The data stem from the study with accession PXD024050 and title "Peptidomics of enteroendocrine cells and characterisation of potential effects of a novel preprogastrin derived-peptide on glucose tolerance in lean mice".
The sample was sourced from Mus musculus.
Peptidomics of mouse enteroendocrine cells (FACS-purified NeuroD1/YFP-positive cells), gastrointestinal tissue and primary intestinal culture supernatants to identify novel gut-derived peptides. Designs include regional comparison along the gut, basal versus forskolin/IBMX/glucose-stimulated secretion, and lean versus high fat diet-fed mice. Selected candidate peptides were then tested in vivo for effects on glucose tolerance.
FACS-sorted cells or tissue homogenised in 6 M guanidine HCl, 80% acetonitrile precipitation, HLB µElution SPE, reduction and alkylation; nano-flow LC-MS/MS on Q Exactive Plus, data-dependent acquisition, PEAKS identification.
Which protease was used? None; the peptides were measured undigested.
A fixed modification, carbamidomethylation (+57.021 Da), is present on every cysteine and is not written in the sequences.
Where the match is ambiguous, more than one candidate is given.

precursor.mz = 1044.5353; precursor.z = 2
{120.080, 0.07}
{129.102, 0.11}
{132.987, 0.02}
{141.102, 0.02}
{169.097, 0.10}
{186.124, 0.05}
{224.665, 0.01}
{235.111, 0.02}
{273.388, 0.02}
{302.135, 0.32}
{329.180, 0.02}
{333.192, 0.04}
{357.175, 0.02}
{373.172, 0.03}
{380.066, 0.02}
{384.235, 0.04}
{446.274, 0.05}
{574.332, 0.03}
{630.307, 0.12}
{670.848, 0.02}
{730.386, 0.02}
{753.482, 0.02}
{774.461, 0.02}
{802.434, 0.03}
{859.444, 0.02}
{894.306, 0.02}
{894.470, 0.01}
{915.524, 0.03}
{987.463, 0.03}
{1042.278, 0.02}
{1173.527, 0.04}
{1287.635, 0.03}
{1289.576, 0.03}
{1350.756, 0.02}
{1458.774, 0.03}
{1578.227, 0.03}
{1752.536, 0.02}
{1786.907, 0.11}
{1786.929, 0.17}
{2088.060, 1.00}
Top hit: GKFLQDILWEEVKEAPAD 99%
Formula: C96H146N22O30
Calculated monoisotopic mass: 2087.0575 Da
Error: -0.7 ppm
Share of listed intensity explained: 77%
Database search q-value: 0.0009
Organism: Mus musculus
Precursor neutral mass: 2087.056 Da
Assigned peaks:
* 120.080 = imm(F)
* 169.097 = b2-NH3
* 186.124 = b2
* 302.135 = y3
* 329.180 = internal KEA
* 333.192 = b3
* 357.175 = internal LQD
* 373.172 = y4
* 446.274 = b4
* 574.332 = b5
* 630.307 = y6
* 802.434 = b7
* 915.524 = b8
* 987.463 = y9
* 1173.527 = y10
* 1458.774 = b12
* 1786.929 = b15
* 2088.060 = precursor